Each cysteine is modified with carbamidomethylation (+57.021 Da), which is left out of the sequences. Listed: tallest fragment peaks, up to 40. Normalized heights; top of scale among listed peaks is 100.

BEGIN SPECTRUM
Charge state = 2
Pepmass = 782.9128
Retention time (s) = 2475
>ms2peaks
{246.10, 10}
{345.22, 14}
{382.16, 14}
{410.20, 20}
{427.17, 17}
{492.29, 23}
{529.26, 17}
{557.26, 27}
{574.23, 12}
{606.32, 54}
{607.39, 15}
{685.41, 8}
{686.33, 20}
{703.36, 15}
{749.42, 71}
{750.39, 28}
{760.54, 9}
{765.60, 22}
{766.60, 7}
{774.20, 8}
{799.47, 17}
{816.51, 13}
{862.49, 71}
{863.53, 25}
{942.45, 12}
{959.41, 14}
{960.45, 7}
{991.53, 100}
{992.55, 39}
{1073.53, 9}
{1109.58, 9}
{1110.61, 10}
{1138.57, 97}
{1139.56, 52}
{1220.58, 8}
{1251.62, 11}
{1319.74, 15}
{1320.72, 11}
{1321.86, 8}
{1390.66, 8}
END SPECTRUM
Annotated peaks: 246.10: y2+, 345.22: y3+, 492.29: y4+, 606.32: y5+, 749.42: y6+, 862.49: y7+, 991.53: y8+, 1138.57: y9+, 1251.62: y10+, 427.17: b5+, 574.23: b6+, 703.36: b7+, 816.51: b8+, 959.41: b9+, 1073.53: b10+, 1220.58: b11+, 1319.74: b12+, 1390.66: b13+, 410.20: b5-NH3+, 557.26: b6-NH3+, 685.41: b7-H2O+, 686.33: b7-NH3+, 799.47: b8-NH3+, 942.45: b9-NH3+, 774.20: precursor-H2O++, 607.39: y5+ iso1, 750.39: y6+ iso1, 863.53: y7+ iso1, 960.45: b9+ iso1, 992.55: y8+ iso1, 1139.56: y9+ iso1, 1320.72: b12+ iso1
Interpretation: AGANLFELE(me)NFVAR
Confidence: 0.90
PTMs: methylation on E9
Chemical formula: C71H109N19O21
Monoisotopic mass: 1563.8045 Da
Precursor error: +4.2 ppm
Intensity explained: 90%
Cleavages seen: 10 of 13
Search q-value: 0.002

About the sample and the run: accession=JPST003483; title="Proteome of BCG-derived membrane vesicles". This sample is of Mycobacterium tuberculosis variant bovis BCG origin. Conditions of this sample: strain: BCG; material: membrane vesicles; extract: SDS-PAGE in-gel tryptic digest. Proteolytic enzyme: trypsin. Data were collected on LTQ Orbitrap Velos Pro. Fragment m/z values are accurate only to about 0.5.